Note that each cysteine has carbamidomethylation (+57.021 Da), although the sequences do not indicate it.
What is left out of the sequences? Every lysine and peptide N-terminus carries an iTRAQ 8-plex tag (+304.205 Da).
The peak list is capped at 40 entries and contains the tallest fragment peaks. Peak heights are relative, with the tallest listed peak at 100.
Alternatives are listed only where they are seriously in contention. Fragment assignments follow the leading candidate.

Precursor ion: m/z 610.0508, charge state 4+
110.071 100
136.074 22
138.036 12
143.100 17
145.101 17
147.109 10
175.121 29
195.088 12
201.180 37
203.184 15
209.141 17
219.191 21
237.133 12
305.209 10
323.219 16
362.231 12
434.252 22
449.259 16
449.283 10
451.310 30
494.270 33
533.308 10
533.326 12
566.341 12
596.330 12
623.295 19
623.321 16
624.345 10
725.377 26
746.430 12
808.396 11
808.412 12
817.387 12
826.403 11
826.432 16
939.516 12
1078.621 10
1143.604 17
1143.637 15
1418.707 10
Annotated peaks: 110.071 Imm-H, 494.270 y4, 175.121 y1, 725.377 b4, 209.141 HV-CO internal, 623.321 y5, 826.432 b5, 449.259 b2, 939.516 b6, 237.133 HV internal, 817.387 y7, 195.088 GH internal, 596.330 b3, 362.231 b1, 808.412 b5-H2O, 1418.707 b10, 305.209 cleaved tag
Ranked matches:
1) GSFETIHVQDAMGHEFATR (prob. 99%)
Calculated mass: 2436.1799 Da; Explained intensity: 49%; Bond coverage: 11 of 18; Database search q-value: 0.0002; Protein match: 40S ribosomal protein S4 (Ahy_A07g031815, A0A444YDJ9); Taxon: Arachis hypogaea; Observed mass: 2436.174 Da

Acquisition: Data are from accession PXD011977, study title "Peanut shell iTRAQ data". organism=Arachis hypogaea. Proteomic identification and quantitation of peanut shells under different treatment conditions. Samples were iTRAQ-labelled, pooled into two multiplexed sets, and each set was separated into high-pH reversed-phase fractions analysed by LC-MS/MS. Conditions of this sample: run type: fraction series; material: shell; extract: high-pH reversed-phase peptide fraction; itraq channels: mixed treatment conditions. The sample was digested using trypsin. Which instrument? TripleTOF 5600.